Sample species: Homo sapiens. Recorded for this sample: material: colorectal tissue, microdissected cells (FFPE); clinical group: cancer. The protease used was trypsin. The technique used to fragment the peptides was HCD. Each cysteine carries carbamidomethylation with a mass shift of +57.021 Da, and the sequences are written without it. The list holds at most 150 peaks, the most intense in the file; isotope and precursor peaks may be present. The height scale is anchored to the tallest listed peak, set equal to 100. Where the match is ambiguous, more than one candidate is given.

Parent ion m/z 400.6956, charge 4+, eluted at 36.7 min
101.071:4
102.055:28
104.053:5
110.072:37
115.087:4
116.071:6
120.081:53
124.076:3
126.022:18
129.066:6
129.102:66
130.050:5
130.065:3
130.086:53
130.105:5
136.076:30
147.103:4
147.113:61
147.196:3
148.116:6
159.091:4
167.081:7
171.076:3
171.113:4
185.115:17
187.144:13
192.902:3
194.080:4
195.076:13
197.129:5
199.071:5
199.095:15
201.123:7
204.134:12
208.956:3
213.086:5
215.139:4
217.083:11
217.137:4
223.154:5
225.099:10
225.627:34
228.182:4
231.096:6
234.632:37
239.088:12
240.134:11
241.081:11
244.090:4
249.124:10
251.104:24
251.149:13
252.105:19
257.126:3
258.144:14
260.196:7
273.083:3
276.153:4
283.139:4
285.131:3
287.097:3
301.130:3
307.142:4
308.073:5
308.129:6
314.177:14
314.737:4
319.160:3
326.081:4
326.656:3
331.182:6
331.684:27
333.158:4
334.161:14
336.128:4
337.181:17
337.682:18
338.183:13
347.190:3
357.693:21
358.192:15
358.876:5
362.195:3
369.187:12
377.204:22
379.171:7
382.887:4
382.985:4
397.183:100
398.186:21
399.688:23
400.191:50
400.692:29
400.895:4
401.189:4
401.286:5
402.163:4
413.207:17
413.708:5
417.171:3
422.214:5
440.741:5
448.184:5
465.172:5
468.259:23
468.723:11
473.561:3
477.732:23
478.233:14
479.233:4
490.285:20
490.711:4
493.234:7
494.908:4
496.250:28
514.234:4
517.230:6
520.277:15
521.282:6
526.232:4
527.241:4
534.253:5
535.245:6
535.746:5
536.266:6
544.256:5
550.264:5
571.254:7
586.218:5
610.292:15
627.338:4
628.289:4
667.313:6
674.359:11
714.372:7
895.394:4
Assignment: EERVNEESHLTEK, probability 99%
Modified residues: none
Elemental formula: C65H106N20O27
Calculated monoisotopic mass: 1598.7536 Da
Taxon: Homo sapiens
Assignments: 102.055 a1, 110.072 imm. H, 129.102 y1-H2O, 130.086 y1-NH3, 147.113 y1, 148.116 y1+i, 187.144 int. LT-CO, 197.129 int. LT-H2O, 199.071 int. ES-H2O, 199.095 b3-H2O²⁺, 215.139 int. LT, 217.083 int. ES, 223.154 int. HL-CO, 225.099 int. SH, 231.096 a2, 241.081 b2-H2O, 244.090 int. NE, 249.124 b4-NH3²⁺, 251.149 int. HL, 258.144 y2-H2O, 276.153 y2, 314.177 y5²⁺, 338.183 int. SHL, 357.693 y6²⁺, 358.192 y6²⁺+i, 377.204 y3, 379.171 b6²⁺, 397.183 b3-H2O, 398.186 b3-H2O+i, 400.692 precursor⁴⁺, 413.207 y7-H2O²⁺, 413.708 y7-H2O²⁺+i, 422.214 y7²⁺, 477.732 y8-H2O²⁺, 478.233 y8-H2O²⁺+i, 490.285 y4, 496.250 b4-H2O, 535.245 y9-NH3²⁺, 535.746 y9-NH3²⁺+i, 610.292 b5-H2O, 627.338 y5, 714.372 y6